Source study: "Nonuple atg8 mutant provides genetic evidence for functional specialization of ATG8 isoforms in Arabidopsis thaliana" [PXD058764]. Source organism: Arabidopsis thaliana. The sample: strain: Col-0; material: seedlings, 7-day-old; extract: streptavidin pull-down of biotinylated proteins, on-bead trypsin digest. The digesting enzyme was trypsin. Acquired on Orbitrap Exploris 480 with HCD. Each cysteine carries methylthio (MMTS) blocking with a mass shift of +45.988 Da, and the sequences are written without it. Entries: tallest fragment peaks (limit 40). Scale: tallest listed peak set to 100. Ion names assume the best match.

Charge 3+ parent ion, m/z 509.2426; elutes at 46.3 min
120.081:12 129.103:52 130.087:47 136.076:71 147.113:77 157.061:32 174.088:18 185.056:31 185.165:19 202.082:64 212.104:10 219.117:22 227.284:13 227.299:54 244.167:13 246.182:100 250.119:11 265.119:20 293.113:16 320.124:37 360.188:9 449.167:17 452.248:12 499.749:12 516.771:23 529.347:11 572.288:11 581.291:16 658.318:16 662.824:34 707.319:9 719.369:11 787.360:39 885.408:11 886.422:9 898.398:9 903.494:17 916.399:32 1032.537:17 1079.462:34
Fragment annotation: y1-H2O = 129.103; y1-NH3 = 130.087; Y immonium = 136.076; y1 = 147.113; a2 = 174.088; b2-NH3 = 185.056; b2 = 202.082; y2 = 246.182; internal YE-CO = 265.119; internal YE = 293.113; y6++ = 360.188; y8++ = 452.248; y9++ = 516.771; y10-H2O++ = 572.288; y10++ = 581.291; y11++ = 662.824; y6 = 719.369; y8 = 903.494; y9 = 1032.537
Possible identities:
1) SNYEEALSRN(deam)DVK: probable, 95%
PTMs: deamidation on N10
Formula: C63H100N18O26
Explained intensity: 60%
Cleavages seen: 7 of 12
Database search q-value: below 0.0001
Observed mass: 1524.706 Da